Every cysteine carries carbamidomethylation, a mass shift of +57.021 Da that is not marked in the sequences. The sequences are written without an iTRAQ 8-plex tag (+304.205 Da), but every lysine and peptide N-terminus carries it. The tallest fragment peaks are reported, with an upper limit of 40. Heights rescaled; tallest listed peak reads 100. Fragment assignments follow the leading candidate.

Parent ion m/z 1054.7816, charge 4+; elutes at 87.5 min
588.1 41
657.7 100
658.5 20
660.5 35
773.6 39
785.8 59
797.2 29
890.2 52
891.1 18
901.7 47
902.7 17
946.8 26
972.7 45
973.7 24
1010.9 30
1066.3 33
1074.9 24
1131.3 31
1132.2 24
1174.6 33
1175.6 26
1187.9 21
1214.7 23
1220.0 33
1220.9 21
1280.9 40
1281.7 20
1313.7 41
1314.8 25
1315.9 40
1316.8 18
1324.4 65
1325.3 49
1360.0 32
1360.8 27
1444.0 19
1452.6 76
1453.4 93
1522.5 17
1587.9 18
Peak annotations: y9 1174.6, y9 2+ 588.1, y13 2+ 797.2, y15 2+ 890.2, y16 2+ 946.8, y18 2+ 1074.9, y19 2+ 1131.3, y20 2+ 1187.9, y22 2+ 1280.9, y23 2+ 1324.4, y24 2+ 1360.0, y26 2+ 1452.6, b3 660.5, b4 773.6, b5 901.7, b6 972.7, b9 1214.7, b10 1313.7, b21 2+ 1220.0, b5 isotope 902.7, b6 isotope 973.7, y9 isotope 1175.6, b10 isotope 1314.8
Leading candidate: QNLLQAAGNVGQASGELLQQIGESDTDPHFQM(ox)FVPR
Estimated confidence: probable
Lower-ranked matches: none
Mods: oxidation on M32; Molecular formula: C175[13C]7H287N52[15N]O60S; Theoretical neutral mass: 4215.0962 Da; Mass error: +0.3 ppm; Matched intensity: 58%; Backbone bonds with an ion: 16 of 35; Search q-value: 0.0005; From protein: Talin 1 (Tln1, A0A8I6ABG6); Protein positions: 635-670; Order not fixed by the main ion series: Q1-L3, A7-N9, G11-Q12, G15-E16, G22-E23, S24-D27, P28-R36

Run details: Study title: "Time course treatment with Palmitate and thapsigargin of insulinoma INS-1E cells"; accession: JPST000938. The sample originates from Rattus rattus. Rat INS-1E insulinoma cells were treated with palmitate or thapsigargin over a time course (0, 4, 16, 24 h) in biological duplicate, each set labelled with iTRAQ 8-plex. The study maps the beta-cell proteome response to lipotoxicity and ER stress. Sample conditions: material: INS-1E insulinoma cells; strain: INS-1E. The proteins had been digested by trypsin. The instrument was LTQ Orbitrap Velos, and the fragmentation method was CID. Low-resolution MS/MS; allow 0.5 m/z on fragment masses.